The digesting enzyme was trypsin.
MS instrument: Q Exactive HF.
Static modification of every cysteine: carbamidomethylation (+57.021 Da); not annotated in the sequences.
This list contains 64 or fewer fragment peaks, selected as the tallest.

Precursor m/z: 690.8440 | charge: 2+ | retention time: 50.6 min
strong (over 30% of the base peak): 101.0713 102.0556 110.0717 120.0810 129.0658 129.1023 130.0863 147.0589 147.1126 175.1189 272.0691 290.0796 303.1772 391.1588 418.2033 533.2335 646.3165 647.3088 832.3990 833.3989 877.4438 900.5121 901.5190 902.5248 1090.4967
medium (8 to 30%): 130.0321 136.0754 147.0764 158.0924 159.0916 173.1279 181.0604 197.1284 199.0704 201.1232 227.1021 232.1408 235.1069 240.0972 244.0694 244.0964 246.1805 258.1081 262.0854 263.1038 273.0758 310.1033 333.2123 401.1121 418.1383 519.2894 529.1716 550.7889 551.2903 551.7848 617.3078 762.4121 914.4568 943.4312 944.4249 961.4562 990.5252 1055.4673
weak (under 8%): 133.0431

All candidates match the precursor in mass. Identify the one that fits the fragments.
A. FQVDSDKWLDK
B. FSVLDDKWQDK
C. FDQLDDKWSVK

C (FDQLDDKWSVK). b and y ions that find a matching peak: 2 for A, 3 for B and 10 for C.

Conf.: 99%
Fragment ions: 101.0713 imm. Q; 120.0810 imm. F; 129.1023 y1-H2O; 130.0863 y1-NH3; 147.1126 y1; 159.0916 imm. W; 235.1069 a2; 246.1805 y2; 263.1038 b2; 333.2123 y3; 391.1588 b3; 519.2894 y4; 550.7889 y9-H2O++; 617.3078 y10++; 762.4121 y6; 877.4438 y7; 990.5252 y8
Likely co-fragmented peptide: ECEQWLDDAGR (2+, m/z 689.79): 175.1189 y1; 232.1408 y2; 290.0796 b2; 303.1772 y3; 418.2033 y4; 533.2335 y5; 646.3165 y6